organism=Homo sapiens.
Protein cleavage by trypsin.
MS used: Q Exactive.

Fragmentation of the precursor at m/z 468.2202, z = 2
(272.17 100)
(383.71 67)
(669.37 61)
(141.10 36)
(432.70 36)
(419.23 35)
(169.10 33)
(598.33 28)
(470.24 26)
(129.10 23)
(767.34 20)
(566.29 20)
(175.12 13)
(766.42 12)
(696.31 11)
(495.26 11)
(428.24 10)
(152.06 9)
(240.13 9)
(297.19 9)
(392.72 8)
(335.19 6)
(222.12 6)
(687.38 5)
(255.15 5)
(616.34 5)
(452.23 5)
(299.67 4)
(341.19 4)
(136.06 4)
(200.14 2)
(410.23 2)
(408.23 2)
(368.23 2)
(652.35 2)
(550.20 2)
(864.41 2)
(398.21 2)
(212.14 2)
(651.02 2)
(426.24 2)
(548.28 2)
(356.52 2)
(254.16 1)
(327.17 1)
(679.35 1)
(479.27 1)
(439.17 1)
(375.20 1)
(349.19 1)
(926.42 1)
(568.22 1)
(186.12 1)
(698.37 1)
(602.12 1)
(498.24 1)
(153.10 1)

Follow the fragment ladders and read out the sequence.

The precursor at m/z 468.2202 with charge 2+ has a neutral mass of 934.426 Da.

y-ion ladder, read starting at the C-terminus, from H2O plus a proton (19.018):
y1 175.12: +156.10 = R
y2 272.17: +97.05 = P
y3 439.17: +167.00 = S(+79.97)
y4 568.22: +129.05 = E
y5 696.31: +128.09 = K
y6 767.34: +71.03 = A
y7 864.41: +97.07 = P
MH+ - last y ion: 71.02 = A

b ladder, starting at 1.007 for a proton, read from the N-terminus:
b2 169.10: +168.09 = a gap that fits A + P (order open)
b3 240.13: +71.03 = A
b4 368.23: +128.10 = K

This spectrum was matched to APAKES(+79.97)PR, which has a computed mass of 934.427 Da.

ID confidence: 99%
Matched peaks:
141.10	a2
169.10	b2
175.12	y1
200.14	internal AK
212.14	a3
222.12	b3-H2O
240.13	b3
254.16	y2-H2O
255.15	y2-NH3
272.17	y2
297.19	internal PAK
299.67	y5-H3PO4^2+
335.19	y6-H3PO4^2+
341.19	y3-H3PO4
368.23	b4
383.71	y7-H3PO4^2+
419.23	precursor-H3PO4^2+
426.24	internal PAKE
432.70	y7^2+
439.17	y3
470.24	y4-H3PO4
479.27	b5-H2O
550.20	y4-H2O
566.29	b6-H3PO4
568.22	y4
598.33	y5-H3PO4
669.37	y6-H3PO4
696.31	y5
766.42	y7-H3PO4
767.34	y6
864.41	y7